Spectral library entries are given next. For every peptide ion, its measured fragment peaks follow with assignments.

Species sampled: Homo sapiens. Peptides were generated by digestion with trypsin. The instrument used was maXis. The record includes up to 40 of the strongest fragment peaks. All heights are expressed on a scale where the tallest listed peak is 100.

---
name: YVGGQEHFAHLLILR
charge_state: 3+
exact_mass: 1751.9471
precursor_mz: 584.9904
mz: [235.148, 263.141, 401.288, 481.219, 491.814, 509.214, 514.372, 560.845, 563.758, 627.456, 628.284, 656.280, 680.380, 727.319, 728.337, 736.915, 746.417, 764.515, 835.554, 836.374, 847.373, 864.380, 949.466, 977.457, 982.622, 1076.521, 1098.510, 1119.677, 1203.632, 1230.694, 1248.728, 1259.611, 1376.779, 1433.798, 1473.810, 1490.826, 1571.942, 1589.894, 1717.934, 1735.932]
ab: [2, 1, 2, 3, 1, 5, 6, 2, 2, 11, 3, 4, 2, 3, 1, 2, 2, 10, 11, 1, 1, 4, 1, 5, 12, 1, 2, 14, 2, 2, 7, 1, 2, 11, 7, 100, 2, 23, 2, 3]
ann: [null, "b2", "y3", null, "y8²⁺", null, "y4", null, "b10²⁺", "y5", null, null, "y11-NH3²⁺", null, null, "y13-H2O²⁺", null, "y6", "y7", null, null, null, null, null, "y8", null, null, "y9", null, null, "y10", null, "y11", "y12", "y13-NH3", "y13", null, "y14", null, null]
Confidence: very high